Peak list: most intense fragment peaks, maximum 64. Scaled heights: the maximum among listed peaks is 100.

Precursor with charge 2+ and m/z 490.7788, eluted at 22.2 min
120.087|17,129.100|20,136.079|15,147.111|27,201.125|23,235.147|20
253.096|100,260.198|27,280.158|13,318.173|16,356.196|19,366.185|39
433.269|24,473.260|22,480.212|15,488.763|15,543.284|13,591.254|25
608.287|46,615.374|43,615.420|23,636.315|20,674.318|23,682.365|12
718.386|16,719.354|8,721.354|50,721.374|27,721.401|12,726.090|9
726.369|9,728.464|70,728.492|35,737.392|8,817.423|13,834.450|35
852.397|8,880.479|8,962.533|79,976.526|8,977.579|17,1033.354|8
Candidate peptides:
1. DHINQLLK | 99%
Chemical formula: C43H73N13O13 | Calculated mass: 979.5451 Da | Precursor error: -2.1 ppm | Intensity explained: 46% | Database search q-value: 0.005 | Precursor neutral mass: 979.543 Da | Order not shown by the fragments: none
Labelled peaks:
ion	m/z
y1 +K	147.111
y2 +L	260.198
y5 +NQL	615.374
y6 +I	728.464
y7(2+) +H	433.269
b2 +DH	253.096
b4 +IN	480.212
b5 +Q	608.287
b6 +L	721.354
b7 +L	834.450
b5-17	591.254
b7-17	817.423

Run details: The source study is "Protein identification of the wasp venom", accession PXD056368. Venom sacs from female wasps homogenised in ammonium bicarbonate, acetone-precipitated, reduced and alkylated, separated by SDS-PAGE, in-gel trypsin digestion; nanoLC (Eksigent ultra2D) on a TripleTOF 5600 with Nanospray III source. The sample was digested using trypsin. Instrument for these spectra: TripleTOF 5600+.